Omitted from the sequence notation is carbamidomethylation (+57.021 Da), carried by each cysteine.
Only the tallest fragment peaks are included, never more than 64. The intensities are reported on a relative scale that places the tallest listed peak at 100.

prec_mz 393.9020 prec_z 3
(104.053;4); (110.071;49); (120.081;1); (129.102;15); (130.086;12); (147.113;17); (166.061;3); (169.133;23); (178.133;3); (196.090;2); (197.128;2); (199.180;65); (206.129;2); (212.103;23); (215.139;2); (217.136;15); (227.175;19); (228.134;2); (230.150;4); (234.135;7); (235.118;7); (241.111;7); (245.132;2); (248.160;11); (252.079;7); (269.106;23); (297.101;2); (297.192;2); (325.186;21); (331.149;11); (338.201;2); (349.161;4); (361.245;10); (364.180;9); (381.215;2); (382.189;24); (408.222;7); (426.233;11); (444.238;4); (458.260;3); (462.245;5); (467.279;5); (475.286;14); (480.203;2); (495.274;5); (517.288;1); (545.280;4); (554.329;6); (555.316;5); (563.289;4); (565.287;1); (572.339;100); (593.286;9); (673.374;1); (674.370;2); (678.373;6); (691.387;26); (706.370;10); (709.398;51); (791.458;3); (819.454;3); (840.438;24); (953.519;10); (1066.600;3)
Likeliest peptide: LLLMHPNLTK
Estimated confidence: secure, 99%
Mods: none
Monoisotopic mass: 1178.6846 Da
Error: -0.3 ppm
Intensity explained: 82%
Bonds covered: 9 of 9
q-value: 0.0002
Fragment matches: 147.113 [y1]; 248.160 [y2]; 361.245 [y3]; 475.286 [y4]; 572.339 [y5]; 709.398 [y6]; 840.438 [y7]; 953.519 [y8]; 1066.600 [y9]; 227.175 [b2]; 819.454 [b7]; 129.102 [y1-H2O]; 130.086 [y1-NH3]; 230.150 [y2-H2O]; 458.260 [y4-NH3]; 554.329 [y5-H2O]; 555.316 [y5-NH3]; 691.387 [y6-H2O]; 199.180 [a2]; 791.458 [a7]; 197.128 [int LT-H2O]; 212.103 [int PN]; 215.139 [int LT]; 217.136 [int LM-CO]; 228.134 [int NL]; 235.118 [int HP]; 241.111 [int MH-CO]; 245.132 [int LM]; 269.106 [int MH]; 325.186 [int PNL]; 349.161 [int HPN]; 382.189 [int LMH]; 426.233 [int PNLT]; 462.245 [int HPNL]; 480.203 [int MHPN]; 495.274 [int LLMH]; 104.053 [imm(M)]; 110.071 [imm(H)]

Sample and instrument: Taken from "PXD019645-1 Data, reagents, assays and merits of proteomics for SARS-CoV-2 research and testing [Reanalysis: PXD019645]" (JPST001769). Proteins were subjected to digestion with trypsin. Mass spectrometer used: Orbitrap Fusion Lumos.